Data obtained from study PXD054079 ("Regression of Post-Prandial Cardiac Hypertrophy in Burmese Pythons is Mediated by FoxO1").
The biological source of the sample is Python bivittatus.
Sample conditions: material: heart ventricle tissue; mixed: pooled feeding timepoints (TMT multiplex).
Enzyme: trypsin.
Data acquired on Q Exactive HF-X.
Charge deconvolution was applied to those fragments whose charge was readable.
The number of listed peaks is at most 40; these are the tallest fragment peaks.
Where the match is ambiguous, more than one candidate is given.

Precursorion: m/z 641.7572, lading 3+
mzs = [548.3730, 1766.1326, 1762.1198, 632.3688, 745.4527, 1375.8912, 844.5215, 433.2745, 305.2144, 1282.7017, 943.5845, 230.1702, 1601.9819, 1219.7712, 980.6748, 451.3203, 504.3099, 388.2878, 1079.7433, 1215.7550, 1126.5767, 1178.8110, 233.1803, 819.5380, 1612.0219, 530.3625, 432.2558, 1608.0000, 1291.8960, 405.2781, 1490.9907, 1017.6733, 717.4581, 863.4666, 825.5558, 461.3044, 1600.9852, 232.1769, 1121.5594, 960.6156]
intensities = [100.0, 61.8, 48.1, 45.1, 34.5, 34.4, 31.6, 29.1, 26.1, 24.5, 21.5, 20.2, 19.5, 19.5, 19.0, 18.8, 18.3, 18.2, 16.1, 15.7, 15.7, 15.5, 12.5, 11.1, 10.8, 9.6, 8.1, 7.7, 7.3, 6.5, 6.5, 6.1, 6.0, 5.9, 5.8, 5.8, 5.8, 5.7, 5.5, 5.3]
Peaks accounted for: 451.32 = y1; 548.37 = y2; 980.67 = y3; 1079.74 = y4; 1178.81 = y5; 1291.90 = y6; 1490.99 = y8; 433.27 = b1; 504.31 = b2; 632.37 = b3; 745.45 = b4; 844.52 = b5; 943.58 = b6; 1375.89 = b7; 530.36 = y2-H2O; 405.28 = a1; 717.46 = a4; 305.21 = tag ion
Peptide: [TMTpro]-QAQIVVK[TMTpro]PK[TMTpro], high
Elemental formula: C70[13C]21H158N16[15N]6O21
Calculated mass: 1922.2499 Da
Error: -0.0 ppm
Matched intensity: 57%
Source protein: Coiled-coil domain-containing protein 43 (CCDC43, A0A9F2NHL7)
Taxon: Python bivittatus